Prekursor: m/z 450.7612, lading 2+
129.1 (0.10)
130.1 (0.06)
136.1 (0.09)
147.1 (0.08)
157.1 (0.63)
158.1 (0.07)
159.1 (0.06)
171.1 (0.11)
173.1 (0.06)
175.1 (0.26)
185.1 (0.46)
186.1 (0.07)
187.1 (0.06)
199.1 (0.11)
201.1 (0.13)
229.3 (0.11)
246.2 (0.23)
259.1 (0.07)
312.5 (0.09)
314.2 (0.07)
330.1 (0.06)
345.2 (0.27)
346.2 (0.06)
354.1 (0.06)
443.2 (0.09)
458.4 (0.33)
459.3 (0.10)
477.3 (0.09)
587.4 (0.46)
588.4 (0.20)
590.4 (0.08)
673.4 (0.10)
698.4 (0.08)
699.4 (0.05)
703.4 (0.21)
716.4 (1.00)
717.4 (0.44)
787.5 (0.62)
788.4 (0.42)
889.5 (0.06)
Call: LAEEIVAR - more likely than not, 65% or LAEELVAR - less likely, 35%
Leucine and isoleucine cannot be told apart here.
Matched peaks, assuming the first:
ion	m/z
a(2)	157.1
y(1)	175.1
b(2)	185.1
y(2)	246.2
b(3)	314.2
y(3)	345.2
b(4)	443.2
y(4)	458.4
y(4) M+1	459.3
y(5)	587.4
y(5) M+1	588.4
y(6)-H2O or a(7)	698.4
y(6)	716.4
y(6) M+1	717.4
y(7)	787.5

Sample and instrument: The digestion used trypsin. Fragment spectra were generated by HCD and measured on Orbitrap Fusion. Low-resolution MS/MS; allow 0.5 m/z on fragment masses.